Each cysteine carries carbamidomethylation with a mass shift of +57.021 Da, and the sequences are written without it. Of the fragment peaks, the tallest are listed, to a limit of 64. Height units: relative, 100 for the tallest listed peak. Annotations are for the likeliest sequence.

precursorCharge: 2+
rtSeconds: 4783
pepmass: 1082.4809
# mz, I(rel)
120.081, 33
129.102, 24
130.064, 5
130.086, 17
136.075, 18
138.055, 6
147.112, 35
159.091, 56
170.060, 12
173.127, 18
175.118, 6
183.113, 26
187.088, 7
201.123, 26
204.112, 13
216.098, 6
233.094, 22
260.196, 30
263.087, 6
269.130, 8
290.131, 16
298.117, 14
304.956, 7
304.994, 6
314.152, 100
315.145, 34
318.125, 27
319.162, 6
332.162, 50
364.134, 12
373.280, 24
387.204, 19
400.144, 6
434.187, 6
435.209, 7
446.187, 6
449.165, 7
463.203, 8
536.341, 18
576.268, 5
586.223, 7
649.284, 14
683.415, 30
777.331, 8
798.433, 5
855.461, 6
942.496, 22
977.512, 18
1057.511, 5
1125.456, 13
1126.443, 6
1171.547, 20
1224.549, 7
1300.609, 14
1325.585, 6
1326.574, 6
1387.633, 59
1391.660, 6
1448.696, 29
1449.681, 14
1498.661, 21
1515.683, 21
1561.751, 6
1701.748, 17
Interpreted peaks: 147.11 (y(1)), 260.20 (y(2)), 373.28 (y(3)), 536.34 (y(4)), 683.42 (y(5)), 798.43 (y(6)), 855.46 (y(7)), 942.50 (y(8)), 1057.51 (y(9)), 1171.55 (y(10)), 1300.61 (y(11)), 1387.63 (y(12)), 1515.68 (y(13)), 1701.75 (y(14)), 201.12 (b(2)), 332.16 (b(3)), 463.20 (b(4)), 649.28 (b(5)), 777.33 (b(6)), 129.10 (y(1)-H2O), 130.09 (y(1)-NH3), 1498.66 (y(13)-NH3), 183.11 (b(2)-H2O), 314.15 (b(3)-H2O), 173.13 (a(2)), 435.21 (a(4)), 216.10 (internal QS), 233.09 (internal TM), 263.09 (internal MM), 290.13 (internal MW-CO), 315.15 (internal WQ), 318.13 (internal MW), 364.13 (internal TMM), 446.19 (internal MWQ), 449.17 (internal MMW), 120.08 (imm. F), 136.08 (imm. Y), 159.09 (imm. W)
Proposed sequence: VTMMWQSENDSGDFYLLK
Probability: 99%
Precursor error: -8.3 ppm
Intensity explained: 78%
Bonds covered: 16 of 17

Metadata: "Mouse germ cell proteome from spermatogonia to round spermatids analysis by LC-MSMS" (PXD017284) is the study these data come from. Source species: Mus musculus. The sample: material: male germ cells; fraction: fraction 3. The peptides result from digestion with trypsin. Instrument: Q Exactive HF, HCD.